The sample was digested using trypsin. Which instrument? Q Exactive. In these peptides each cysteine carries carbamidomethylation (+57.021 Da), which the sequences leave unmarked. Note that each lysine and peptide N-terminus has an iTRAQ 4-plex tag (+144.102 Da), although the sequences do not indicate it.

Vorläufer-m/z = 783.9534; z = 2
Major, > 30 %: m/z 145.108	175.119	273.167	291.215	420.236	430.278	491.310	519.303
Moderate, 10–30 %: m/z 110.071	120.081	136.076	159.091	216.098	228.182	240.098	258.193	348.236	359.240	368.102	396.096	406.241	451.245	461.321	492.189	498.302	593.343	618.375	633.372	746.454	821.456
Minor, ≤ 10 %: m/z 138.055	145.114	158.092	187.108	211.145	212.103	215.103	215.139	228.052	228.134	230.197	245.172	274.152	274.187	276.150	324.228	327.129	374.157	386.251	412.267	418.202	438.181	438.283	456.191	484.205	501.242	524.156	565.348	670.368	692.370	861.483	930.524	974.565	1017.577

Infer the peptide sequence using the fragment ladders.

Precursor (2+) at m/z 783.9534: neutral mass 1565.892 Da.

y ladder from the C-terminus, baseline water + proton = 19.018:
y1 291.215: +272.197 = K(+144.10)
y2 406.241: +115.026 = D
y4 633.372: +227.131 = a gap (could be A + R, or L/I + N, or Q + V, in either order)
y5 746.454: +113.082 = L/I
y6 861.483: +115.029 = D
y7 974.565: +113.082 = L/I
MH+ exceeds the last y ion by 592.33, corresponding to a stretch of undetermined residues

From a start of one proton (1.007), the b ions read from the N-terminal end:
b1 258.193: +257.186 = L/I with the terminal +144.10
b2 359.240: +101.047 = T
b3 430.278: +71.038 = A
b4 593.343: +163.065 = Y
b6 821.456: +228.113 = a gap (could be D + L/I, or E + V, or M + P, in either order)

Sequence with mass gaps: LTAYLDL(227.131 Da)DK. L is written for L/I.

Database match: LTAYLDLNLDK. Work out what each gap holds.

Gap 227.131 -> NL (227.127)
Whole peptide: calculated 1565.891 Da, measured 1565.892.

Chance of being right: 0.99
Ion assignments:
291.215  y1
145.108  cleaved tag
430.278  b3
136.076  imm Y
258.193  b1
593.343  b4
406.241  y2
746.454  y5
633.372  y4
359.240  b2
821.456  b6
230.197  a1
565.348  a4
974.565  y7
861.483  y6
412.267  b3-18
274.187  y1-17